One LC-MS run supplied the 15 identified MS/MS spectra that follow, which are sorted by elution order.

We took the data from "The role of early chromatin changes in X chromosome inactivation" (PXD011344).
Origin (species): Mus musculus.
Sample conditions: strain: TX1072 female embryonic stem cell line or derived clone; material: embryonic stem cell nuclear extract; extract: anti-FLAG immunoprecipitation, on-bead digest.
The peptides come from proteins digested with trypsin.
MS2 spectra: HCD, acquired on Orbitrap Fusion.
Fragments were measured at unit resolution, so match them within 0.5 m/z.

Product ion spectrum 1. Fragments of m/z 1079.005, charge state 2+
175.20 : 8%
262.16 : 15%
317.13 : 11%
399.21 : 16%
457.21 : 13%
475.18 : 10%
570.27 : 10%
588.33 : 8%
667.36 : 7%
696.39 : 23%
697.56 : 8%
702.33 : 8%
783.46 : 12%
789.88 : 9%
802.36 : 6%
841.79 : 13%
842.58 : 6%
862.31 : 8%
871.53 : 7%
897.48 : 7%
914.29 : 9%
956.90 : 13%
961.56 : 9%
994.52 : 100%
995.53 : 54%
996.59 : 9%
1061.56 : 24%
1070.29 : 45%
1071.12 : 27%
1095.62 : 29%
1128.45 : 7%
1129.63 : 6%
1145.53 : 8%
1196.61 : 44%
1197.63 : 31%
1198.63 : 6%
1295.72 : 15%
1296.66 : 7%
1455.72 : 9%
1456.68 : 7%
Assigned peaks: 175.20 y1; 262.16 y2; 399.21 y3; 457.21 b6-H2O; 475.18 b6; 570.27 b7-H2O; 588.33 b7; 696.39 y6; 697.56 y6 13C; 702.33 b8; 783.46 y7; 841.79 y16(2+); 862.31 b10; 897.48 y8; 956.90 y19(2+); 961.56 b11; 994.52 y9; 995.53 y9 13C; 1070.29 precursor-H2O(2+); 1095.62 y10; 1145.53 b13-H2O; 1196.61 y11; 1197.63 y11 13C; 1295.72 y12; 1296.66 y12 13C; 1455.72 y14; 1456.68 y14 13C
Candidates:
  SASGGDLNGCVTTPNSPSLHSR, very strong, 99%

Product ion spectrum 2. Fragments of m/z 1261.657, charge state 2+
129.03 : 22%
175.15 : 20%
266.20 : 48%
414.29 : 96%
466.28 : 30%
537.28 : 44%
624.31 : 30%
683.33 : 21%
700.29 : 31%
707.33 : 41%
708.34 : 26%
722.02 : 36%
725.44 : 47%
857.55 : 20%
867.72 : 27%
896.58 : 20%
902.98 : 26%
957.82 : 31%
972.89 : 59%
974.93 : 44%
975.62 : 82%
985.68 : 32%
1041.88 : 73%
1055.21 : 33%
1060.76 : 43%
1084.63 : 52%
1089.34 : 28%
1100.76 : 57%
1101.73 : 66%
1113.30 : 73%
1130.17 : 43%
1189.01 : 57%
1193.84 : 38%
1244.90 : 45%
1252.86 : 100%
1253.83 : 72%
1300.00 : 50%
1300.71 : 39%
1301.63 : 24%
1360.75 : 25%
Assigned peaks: 129.03 y1-H2O; 266.20 b2; 414.29 y4; 466.28 b4; 537.28 b5; 624.31 b6; 700.29 y13(2+); 707.33 b7-H2O; 725.44 b7; 857.55 y8; 1055.21 b20(2+); 1084.63 y10; 1252.86 precursor-H2O(2+); 1300.71 y12; 1301.63 y12 13C
Candidates:
  HQTVASTPLTSVTDKVAENEPAVK, strong, 90%

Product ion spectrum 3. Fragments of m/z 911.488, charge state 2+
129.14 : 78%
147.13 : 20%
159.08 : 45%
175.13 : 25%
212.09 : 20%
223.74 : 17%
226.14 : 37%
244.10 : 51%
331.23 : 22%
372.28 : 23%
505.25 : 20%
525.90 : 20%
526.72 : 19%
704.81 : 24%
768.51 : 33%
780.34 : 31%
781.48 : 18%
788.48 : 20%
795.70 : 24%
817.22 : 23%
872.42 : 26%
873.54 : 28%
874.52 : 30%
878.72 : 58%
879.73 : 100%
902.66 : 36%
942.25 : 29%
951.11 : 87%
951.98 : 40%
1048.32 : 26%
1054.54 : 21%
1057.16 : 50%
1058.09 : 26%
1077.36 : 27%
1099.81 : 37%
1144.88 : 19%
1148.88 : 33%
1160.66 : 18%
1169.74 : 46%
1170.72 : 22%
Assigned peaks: 129.14 y1-H2O; 147.13 y1; 159.08 immonium W; 226.14 y2-H2O; 244.10 y2; 372.28 y3; 768.51 y6; 795.70 y13(2+); 902.66 precursor-H2O(2+); 1054.54 b9
Candidates:
  MTIQDSLQHPWIKPK, strong, 90%

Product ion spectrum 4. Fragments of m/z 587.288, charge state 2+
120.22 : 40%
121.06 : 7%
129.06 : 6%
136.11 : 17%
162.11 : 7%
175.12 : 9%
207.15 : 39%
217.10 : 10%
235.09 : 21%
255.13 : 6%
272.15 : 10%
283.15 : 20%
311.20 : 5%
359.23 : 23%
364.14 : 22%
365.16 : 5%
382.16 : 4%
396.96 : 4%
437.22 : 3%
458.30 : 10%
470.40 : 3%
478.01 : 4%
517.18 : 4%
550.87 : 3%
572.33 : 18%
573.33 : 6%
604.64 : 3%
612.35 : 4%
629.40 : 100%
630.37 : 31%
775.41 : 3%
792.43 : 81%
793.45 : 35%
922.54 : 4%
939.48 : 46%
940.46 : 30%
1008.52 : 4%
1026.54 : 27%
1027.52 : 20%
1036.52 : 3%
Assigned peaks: 136.11 immonium Y; 175.12 y1; 207.15 a2; 217.10 b2-H2O; 235.09 b2; 255.13 y2-NH3; 272.15 y2; 359.23 y3; 364.14 b3-H2O; 382.16 b3; 396.96 y7(2+); 458.30 y4; 470.40 y8(2+); 517.18 a4; 572.33 y5; 573.33 y5 13C; 612.35 y6-NH3; 629.40 y6; 630.37 y6 13C; 775.41 y7-NH3; 792.43 y7; 793.45 y7 13C; 922.54 y8-NH3; 939.48 y8; 940.46 y8 13C; 1008.52 y9-H2O; 1026.54 y9; 1027.52 y9 13C
Candidates:
  FSFYGNVSPR, very strong, 99%

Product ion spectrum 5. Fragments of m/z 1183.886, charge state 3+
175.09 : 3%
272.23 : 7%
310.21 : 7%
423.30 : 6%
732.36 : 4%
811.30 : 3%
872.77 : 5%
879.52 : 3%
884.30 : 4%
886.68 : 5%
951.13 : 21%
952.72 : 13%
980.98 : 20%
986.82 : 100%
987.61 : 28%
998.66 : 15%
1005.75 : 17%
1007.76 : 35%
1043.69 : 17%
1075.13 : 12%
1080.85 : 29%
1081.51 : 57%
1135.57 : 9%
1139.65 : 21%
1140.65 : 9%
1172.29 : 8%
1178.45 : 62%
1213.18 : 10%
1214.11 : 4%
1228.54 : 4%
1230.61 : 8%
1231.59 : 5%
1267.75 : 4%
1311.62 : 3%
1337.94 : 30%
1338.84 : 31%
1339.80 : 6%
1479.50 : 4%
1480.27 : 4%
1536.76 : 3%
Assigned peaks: 272.23 b2; 310.21 y2; 423.30 y3; 884.30 b8; 951.13 b18(2+); 986.82 y28(3+); 998.66 b19-H2O(2+); 1005.75 b29(3+); 1007.76 b19(2+); 1075.13 b31-H2O(3+); 1080.85 b31(3+); 1135.57 b32(3+) or y21-H2O(2+); 1213.18 b23(2+); 1230.61 y23-H2O(2+); 1311.62 y12; 1479.50 y28(2+); 1536.76 y14
Candidates:
  RDSAYGSFSTCSSTPDHTLPKADASSTENILYK, strong, 90%

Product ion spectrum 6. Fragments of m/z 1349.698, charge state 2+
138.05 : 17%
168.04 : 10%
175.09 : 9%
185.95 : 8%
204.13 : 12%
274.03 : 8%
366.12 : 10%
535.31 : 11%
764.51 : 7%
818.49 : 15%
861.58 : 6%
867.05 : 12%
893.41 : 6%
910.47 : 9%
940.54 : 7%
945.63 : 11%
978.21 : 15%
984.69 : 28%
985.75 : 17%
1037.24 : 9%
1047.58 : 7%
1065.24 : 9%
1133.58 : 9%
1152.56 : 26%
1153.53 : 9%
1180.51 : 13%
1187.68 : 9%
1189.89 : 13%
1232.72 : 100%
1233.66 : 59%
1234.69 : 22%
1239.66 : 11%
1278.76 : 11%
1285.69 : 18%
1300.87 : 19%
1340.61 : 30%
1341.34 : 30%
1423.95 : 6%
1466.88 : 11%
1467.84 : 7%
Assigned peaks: 535.31 y5; 818.49 y8; 910.47 b9-H2O; 1065.24 y20(2+); 1189.89 b22(2+); 1232.72 y23(2+); 1239.66 y11
Candidates:
  FSTFSGSITGPLYTHRQPSVTISSK, strong, 90%

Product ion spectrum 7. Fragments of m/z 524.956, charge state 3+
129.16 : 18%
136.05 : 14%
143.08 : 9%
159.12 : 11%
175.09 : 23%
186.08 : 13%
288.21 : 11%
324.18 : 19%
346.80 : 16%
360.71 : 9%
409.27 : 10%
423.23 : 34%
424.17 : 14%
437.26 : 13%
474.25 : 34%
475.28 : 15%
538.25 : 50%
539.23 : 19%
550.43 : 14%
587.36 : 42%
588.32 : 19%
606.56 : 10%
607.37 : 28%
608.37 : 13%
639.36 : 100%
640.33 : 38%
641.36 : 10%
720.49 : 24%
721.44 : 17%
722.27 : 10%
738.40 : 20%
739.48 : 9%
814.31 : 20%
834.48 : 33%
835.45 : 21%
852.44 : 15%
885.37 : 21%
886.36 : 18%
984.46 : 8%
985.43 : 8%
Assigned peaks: 159.12 a2; 175.09 y1; 324.18 b3; 360.71 b7(2+); 423.23 y3; 437.26 b4; 474.25 y8-H2O(2+); 538.25 y4; 539.23 y4 13C; 550.43 b5; 607.37 b6; 608.37 b6 13C; 639.36 y5; 640.33 y5 13C; 720.49 b7; 738.40 y6; 739.48 y6 13C; 834.48 b8; 835.45 b8 13C; 852.44 y7
Candidates:
  VSHLLGINVTDFTR at M+1, strong, 90%

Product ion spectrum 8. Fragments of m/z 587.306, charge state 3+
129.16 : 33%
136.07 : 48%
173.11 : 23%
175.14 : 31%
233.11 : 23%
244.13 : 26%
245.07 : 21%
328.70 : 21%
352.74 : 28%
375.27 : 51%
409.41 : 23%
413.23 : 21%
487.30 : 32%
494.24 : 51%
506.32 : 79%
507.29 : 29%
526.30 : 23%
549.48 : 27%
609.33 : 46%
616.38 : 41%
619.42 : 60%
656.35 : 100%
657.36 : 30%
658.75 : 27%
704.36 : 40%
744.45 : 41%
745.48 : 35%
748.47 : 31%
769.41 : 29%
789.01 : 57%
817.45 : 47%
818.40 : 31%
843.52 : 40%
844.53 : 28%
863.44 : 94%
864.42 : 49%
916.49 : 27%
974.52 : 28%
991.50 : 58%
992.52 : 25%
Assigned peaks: 175.14 y1; 328.70 b6(2+); 375.27 y3; 413.23 b4; 506.32 y4; 507.29 y4 13C; 619.42 y5; 656.35 b6; 657.36 b6 13C; 748.47 y6; 769.41 b7; 863.44 y7; 864.42 y7 13C; 974.52 y8-NH3; 991.50 y8; 992.52 y8 13C
Candidates:
  KNAVNELQDELMSIR, very strong, 99%

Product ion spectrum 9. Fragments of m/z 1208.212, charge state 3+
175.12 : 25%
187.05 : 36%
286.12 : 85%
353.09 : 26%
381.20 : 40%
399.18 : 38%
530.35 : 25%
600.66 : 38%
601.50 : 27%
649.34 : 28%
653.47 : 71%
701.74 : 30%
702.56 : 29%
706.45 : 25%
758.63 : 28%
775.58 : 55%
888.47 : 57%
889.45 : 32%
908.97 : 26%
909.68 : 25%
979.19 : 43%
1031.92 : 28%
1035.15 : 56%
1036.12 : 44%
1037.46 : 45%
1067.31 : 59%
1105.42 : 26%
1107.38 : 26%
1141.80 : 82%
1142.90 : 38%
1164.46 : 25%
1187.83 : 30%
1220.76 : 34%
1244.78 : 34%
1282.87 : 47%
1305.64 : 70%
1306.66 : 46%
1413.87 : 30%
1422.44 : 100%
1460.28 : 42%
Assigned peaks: 187.05 b2; 286.12 b3; 381.20 b4-H2O; 399.18 b4; 530.35 b5 or b10(2+); 649.34 y6; 653.47 y13(2+); 775.58 y15(2+); 1031.92 y19(2+) or y29(3+); 1037.46 y10; 1282.87 y24(2+); 1305.64 y13; 1306.66 y13 13C; 1460.28 y27(2+)
Candidates:
  EGVLMSSPEEGGEEERDLEPFPNGSATESLNMGK, strong, 90%

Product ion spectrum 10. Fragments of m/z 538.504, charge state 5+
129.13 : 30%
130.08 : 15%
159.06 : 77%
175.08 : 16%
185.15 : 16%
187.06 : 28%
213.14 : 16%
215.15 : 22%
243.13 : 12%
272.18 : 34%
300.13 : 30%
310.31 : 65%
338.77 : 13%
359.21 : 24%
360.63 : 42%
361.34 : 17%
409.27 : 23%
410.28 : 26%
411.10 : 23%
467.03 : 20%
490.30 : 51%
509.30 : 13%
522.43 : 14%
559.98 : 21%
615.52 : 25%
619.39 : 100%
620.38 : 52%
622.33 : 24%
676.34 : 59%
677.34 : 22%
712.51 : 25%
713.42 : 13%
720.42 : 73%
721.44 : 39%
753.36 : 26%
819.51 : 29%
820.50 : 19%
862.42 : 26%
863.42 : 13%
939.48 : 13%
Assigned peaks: 175.08 y1; 215.15 a2; 243.13 b2; 272.18 y2; 310.31 y5(2+); 409.27 y3; 410.28 y7(2+); 467.03 y8(2+); 522.43 y4; 559.98 y10(2+); 619.39 y5; 620.38 y5 13C; 712.51 b6; 713.42 b6 13C; 720.42 y6; 721.44 y6 13C; 819.51 y7; 820.50 y7 13C
Candidates:
  ELKELVKELSSSVQGELVTPLHPR, very strong, 99%

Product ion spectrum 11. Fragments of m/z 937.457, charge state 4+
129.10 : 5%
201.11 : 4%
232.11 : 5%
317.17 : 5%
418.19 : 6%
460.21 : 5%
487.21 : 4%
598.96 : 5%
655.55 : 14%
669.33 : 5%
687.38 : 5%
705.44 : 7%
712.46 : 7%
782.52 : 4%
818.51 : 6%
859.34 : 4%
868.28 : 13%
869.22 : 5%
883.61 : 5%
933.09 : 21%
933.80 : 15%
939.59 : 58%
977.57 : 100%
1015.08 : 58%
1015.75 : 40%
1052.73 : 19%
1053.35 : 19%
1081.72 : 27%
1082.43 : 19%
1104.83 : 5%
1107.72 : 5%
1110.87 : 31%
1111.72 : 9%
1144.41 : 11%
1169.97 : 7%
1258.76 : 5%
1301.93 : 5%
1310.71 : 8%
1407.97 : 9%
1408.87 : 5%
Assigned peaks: 232.11 y2; 317.17 b4; 418.19 b5; 460.21 y4; 487.21 b6-H2O; 598.96 y10(2+); 655.55 y11(2+); 687.38 b8-H2O; 705.44 b8; 712.46 y6; 818.51 b9; 868.28 y22(3+); 977.57 y25(3+); 1015.08 y26(3+) or b20-H2O(2+); 1081.72 y28(3+); 1107.72 y18(2+); 1110.87 y29(3+); 1144.41 y30(3+); 1301.93 y22(2+); 1407.97 y24(2+)
Candidates:
  GSGDTSSLIDPDTSLSELRDIYDLKDQIHDVEGR, strong, 90%

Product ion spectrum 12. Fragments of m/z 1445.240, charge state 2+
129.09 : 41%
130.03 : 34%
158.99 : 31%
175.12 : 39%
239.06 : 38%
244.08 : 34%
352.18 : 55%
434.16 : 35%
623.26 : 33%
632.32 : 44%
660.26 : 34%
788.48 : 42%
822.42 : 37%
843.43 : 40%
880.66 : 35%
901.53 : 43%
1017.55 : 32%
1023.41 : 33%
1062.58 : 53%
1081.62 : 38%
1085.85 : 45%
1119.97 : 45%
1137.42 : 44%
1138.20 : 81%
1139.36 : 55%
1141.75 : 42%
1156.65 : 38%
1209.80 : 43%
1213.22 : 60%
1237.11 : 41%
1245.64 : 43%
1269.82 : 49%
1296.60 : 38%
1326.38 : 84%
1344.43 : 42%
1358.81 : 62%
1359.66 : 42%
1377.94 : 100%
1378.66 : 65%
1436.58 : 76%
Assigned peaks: 175.12 y1; 239.06 b2; 352.18 b3; 434.16 y3; 623.26 b6; 660.26 y5; 788.48 y6; 822.42 b8; 901.53 y7; 1085.85 y9; 1156.65 y10; 1213.22 y22(2+); 1245.64 b12-NH3; 1269.82 y23(2+); 1326.38 y24(2+); 1436.58 precursor-H2O(2+)
Candidates:
  THLLSAAQGHMDEDVQAALLQIIQMR, strong, 90%

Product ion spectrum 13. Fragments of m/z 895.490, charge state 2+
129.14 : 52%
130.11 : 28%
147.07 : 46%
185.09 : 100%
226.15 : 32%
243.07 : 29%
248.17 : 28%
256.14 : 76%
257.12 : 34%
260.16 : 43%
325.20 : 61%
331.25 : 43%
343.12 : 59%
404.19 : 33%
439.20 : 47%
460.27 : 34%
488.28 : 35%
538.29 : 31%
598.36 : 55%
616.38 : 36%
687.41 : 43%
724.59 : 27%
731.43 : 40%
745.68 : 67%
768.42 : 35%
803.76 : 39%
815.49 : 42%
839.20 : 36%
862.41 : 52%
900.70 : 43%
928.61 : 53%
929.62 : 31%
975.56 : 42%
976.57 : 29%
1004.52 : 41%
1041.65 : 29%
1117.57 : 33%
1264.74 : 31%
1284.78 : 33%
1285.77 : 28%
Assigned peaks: 129.14 y1-H2O; 147.07 y1; 185.09 b2; 243.07 y2-NH3; 256.14 b3; 260.16 y2; 325.20 b4-H2O; 331.25 y3; 343.12 b4; 460.27 y4; 488.28 b5-H2O; 616.38 b11(2+); 687.41 y6; 724.59 y12(2+); 768.42 y13(2+); 803.76 y14(2+); 815.49 y7; 839.20 y15(2+); 862.41 b8; 928.61 y8; 929.62 y8 13C; 975.56 b9; 976.57 b9 13C; 1041.65 y9; 1284.78 y11; 1285.77 y11 13C
Candidates:
  (ac)-AAASYDQLLKQVEALK, very strong, 99%

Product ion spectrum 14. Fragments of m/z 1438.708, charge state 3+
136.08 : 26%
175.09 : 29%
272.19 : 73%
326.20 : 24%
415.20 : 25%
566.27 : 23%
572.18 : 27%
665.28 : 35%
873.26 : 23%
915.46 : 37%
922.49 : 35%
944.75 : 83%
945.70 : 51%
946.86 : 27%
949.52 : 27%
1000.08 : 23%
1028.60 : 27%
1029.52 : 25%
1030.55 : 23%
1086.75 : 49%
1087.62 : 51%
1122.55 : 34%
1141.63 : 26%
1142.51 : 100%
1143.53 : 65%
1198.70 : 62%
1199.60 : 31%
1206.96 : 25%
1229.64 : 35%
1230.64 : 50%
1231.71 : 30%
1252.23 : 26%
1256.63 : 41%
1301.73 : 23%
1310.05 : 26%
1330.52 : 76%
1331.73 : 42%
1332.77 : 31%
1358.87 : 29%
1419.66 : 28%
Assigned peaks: 136.08 immonium Y; 175.09 y1; 272.19 y2; 566.27 b6; 665.28 b7; 873.26 b16(2+); 915.46 b9; 922.49 b17(2+); 1028.60 b10; 1086.75 y20(2+); 1141.63 b11; 1142.51 y10; 1143.53 y10 13C; 1229.64 y11; 1256.63 b12; 1330.52 y12; 1419.66 b13
Candidates:
  GGHTNVVSYLLDYPNNVLSVPTTDVSQLTSPSQDESQVPR, strong, 90%

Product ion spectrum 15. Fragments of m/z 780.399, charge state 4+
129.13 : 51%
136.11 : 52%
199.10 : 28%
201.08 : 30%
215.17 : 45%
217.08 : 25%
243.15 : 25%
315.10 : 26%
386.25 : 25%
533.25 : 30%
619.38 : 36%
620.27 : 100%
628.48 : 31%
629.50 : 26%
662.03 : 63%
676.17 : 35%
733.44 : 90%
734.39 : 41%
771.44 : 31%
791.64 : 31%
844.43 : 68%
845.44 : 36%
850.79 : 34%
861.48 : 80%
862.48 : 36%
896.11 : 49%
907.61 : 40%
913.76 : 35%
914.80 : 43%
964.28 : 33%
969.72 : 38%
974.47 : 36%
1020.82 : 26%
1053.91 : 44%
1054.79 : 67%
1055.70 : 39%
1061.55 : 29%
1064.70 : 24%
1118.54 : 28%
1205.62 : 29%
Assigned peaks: 129.13 y1-H2O; 215.17 a2; 243.15 b2; 386.25 y3-H2O; 533.25 y4; 619.38 b10(2+); 620.27 y5; 676.17 b11(2+); 733.44 y6; 734.39 y6 13C; 861.48 y7; 862.48 y7 13C; 974.47 y8; 1020.82 b18-H2O(2+); 1061.55 y9; 1118.54 y10; 1205.62 y11
Candidates:
  LEQQIQLIRDILMCDTSGSIQLSEEQK, strong, 90%